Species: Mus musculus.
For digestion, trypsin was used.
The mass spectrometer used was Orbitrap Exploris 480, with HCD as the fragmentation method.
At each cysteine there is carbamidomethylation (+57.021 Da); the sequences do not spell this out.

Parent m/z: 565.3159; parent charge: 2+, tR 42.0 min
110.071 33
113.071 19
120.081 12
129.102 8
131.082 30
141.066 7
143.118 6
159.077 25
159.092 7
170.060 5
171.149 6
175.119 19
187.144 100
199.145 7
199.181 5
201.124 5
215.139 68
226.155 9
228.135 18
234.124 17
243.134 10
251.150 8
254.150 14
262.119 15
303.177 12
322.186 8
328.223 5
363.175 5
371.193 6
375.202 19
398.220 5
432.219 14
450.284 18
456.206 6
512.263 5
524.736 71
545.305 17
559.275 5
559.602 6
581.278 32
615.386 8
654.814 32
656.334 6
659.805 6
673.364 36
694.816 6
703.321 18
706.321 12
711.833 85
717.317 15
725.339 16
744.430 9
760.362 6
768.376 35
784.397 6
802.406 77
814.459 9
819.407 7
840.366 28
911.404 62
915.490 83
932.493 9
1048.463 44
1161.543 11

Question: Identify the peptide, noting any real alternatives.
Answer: TLIEQIEQR [almost certain, 99%]

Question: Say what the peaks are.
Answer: y1 (175.119), a2 (187.144), b2 (215.139), y2 (303.177), b3 (328.223), IEQ internal (371.193), y3 (432.219), y4 (545.305), y5-NH3 (656.334), y5 (673.364), y6-H2O (784.397), y6 (802.406), y7 (915.490)
Probably co-isolated: GTINFLHADCDKFR (3+), giving b2 (159.077), y2 (322.186), y3 (450.284), y5 (725.339), y6 (840.366), y7 (911.404), y8 (1048.463), y9 (1161.543)